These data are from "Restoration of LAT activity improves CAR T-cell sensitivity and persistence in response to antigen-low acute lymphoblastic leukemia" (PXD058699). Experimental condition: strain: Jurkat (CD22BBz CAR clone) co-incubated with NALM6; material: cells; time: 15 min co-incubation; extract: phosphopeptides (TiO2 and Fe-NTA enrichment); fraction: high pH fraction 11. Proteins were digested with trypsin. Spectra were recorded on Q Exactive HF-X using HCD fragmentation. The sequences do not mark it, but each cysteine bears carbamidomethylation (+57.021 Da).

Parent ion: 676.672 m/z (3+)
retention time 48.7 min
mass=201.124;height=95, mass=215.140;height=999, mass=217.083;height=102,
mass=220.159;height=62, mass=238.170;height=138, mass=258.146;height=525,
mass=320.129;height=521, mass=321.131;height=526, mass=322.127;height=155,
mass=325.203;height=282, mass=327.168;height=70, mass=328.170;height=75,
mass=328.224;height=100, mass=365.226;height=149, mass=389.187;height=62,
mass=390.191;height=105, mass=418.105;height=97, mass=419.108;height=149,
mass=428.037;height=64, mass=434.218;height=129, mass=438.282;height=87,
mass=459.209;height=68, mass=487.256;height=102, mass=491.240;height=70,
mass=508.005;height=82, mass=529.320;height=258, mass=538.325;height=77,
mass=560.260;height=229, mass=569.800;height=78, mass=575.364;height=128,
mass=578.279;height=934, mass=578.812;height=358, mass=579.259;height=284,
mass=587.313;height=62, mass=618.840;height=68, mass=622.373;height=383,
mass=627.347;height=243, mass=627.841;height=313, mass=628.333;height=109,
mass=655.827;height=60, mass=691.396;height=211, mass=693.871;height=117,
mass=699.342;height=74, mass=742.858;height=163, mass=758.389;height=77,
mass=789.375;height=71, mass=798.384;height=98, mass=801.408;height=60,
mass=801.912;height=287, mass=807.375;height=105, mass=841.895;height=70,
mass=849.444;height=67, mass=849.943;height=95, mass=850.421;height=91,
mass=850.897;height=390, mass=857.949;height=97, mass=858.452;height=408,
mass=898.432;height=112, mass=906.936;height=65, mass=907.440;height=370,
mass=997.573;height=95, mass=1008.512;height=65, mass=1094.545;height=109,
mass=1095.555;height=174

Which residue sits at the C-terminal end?
The residue is lysine (K).

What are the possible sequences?
TLLSESSSQSSK[+4.0251]S[+79.9663]PSLSSK[+4.0251]
Posterior probability: 95%

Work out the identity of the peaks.
215.140 is b2 | 858.452 is y17-H3PO4++ | 850.897 is y16++ | 622.373 is y6 | 907.440 is y17++ | 801.912 is y16-H3PO4++ | 325.203 is y3 | 691.396 is y7-H3PO4 | 1095.555 is y10 | 742.858 is y14++ | 238.170 is y2 | 693.871 is y14-H3PO4++ | 898.432 is y17-H2O++ | 807.375 is y15++ | 217.083 is SE internal | 328.224 is b3 | 997.573 is y10-H3PO4 | 201.124 is LS internal | 438.282 is y4 | 758.389 is y15-H3PO4++ | 699.342 is y13++ | 789.375 is y7 | 841.895 is y16-H2O++ | 220.159 is y2-H2O | 655.827 is y12++